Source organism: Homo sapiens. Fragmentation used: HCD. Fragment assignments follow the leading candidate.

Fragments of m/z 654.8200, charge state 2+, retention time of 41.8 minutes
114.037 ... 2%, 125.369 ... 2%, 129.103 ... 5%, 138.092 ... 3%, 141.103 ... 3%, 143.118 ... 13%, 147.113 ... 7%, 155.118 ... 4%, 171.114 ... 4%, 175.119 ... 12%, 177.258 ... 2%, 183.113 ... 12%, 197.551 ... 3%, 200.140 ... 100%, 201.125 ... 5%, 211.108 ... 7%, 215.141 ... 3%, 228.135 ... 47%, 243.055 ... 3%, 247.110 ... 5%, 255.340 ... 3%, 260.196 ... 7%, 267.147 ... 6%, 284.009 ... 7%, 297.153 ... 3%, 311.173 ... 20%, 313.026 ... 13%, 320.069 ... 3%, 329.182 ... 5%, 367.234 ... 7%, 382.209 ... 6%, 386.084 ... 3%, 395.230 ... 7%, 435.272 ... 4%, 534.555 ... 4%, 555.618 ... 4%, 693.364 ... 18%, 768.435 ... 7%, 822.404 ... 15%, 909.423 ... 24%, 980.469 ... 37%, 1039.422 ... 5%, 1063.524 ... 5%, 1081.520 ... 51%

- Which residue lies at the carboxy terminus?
  Arginine (R).

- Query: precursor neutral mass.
  1307.625 Da, i.e. (m/z − 1.00728) × 2.

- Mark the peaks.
  y1 +R at 175.119, y3 +FL at 435.272, y5 +EE at 693.364, y6 +E at 822.404, y8 +AS at 980.469, y9 +T at 1081.520, b2 +NL at 228.135, b3 +T at 329.182, b2-17 at 211.108, b3-18 at 311.173, b4-18 at 382.209, a2 at 200.140, int LT at 215.141

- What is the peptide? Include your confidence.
  NLTASEEEFLR
Probability: 90%
Next best: n/a

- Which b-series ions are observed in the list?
  b2 and b3.

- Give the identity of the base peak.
  The ion observed at m/z 200.140 is a2. It represents the first 2 residues (NL), charge 1+, minus CO.

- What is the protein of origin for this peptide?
  Beta-catenin-interacting protein 1 (CTNNBIP1, Q9NSA3), residues 32 to 42.